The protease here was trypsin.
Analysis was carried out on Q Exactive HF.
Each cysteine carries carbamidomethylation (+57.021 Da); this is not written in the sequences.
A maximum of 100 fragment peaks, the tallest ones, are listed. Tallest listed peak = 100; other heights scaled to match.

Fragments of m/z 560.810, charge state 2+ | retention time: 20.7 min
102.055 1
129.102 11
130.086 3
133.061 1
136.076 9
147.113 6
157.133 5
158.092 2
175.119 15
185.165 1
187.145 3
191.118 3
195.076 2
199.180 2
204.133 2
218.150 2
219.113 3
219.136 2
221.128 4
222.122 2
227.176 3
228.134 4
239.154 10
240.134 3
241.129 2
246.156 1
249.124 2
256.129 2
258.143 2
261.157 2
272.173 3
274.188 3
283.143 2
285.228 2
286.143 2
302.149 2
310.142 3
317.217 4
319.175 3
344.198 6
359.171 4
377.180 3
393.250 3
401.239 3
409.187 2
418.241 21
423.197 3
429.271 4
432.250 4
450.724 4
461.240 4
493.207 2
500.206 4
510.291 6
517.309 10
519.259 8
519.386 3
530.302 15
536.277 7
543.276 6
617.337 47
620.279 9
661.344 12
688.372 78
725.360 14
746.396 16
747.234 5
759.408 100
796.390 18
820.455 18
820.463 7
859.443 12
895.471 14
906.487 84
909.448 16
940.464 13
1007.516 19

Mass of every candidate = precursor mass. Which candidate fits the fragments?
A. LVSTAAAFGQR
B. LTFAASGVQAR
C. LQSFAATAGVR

B
In terms of matched b and y ions, the counts are 3 for A, 8 for B and 3 for C.

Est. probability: 0.99
Interpreted peaks: 158.092 [y1-NH3+]; 175.119 [y1+]; 187.145 [a2+]; 191.118 [int(FA-CO)]; 219.113 [int(FA)]; 221.128 [int(TF-CO)]; 228.134 [int(VQ)]; 246.156 [y2+]; 249.124 [int(TF)]; 344.198 [b3-H2O+]; 377.180 [int(FAAS)]; 530.302 [y5+]; 617.337 [y6+]; 688.372 [y7+]; 759.408 [y8+]; 906.487 [y9+]; 1007.516 [y10+]